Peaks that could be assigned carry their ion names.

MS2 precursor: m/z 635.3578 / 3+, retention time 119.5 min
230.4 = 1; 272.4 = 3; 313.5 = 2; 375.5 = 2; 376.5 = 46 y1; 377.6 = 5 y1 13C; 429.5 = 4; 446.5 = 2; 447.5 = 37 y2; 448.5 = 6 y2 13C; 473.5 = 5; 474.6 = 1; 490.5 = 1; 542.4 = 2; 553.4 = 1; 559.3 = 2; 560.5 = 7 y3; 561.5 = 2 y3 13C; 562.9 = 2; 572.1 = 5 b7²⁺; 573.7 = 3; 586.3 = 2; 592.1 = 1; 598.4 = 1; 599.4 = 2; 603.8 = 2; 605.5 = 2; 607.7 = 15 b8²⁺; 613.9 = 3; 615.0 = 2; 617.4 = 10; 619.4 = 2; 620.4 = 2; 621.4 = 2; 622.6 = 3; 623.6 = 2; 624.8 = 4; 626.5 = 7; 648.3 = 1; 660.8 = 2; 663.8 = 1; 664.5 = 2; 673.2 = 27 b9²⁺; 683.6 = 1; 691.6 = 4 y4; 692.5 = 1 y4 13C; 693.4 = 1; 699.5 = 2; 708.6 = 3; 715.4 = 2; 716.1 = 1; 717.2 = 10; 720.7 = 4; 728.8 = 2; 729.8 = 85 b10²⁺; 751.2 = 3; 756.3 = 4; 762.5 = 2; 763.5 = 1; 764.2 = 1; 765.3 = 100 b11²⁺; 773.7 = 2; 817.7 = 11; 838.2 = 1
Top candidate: K(+229.16)SEIEYYAMLAK(+229.16), 0.70; or (+229.16)-KSEIEYYAMLAK(+229.16), 0.05; or other, 0.25
The fragments leave the site open.
Observed mass: 1903.052 Da

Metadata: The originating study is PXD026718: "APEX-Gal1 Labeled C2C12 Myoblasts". This one is from Mus musculus. Peptides were produced with trypsin as the protease. Acquisition details: instrument Orbitrap Fusion, fragmentation CID. MS2 resolution: low (0.5 m/z tolerance).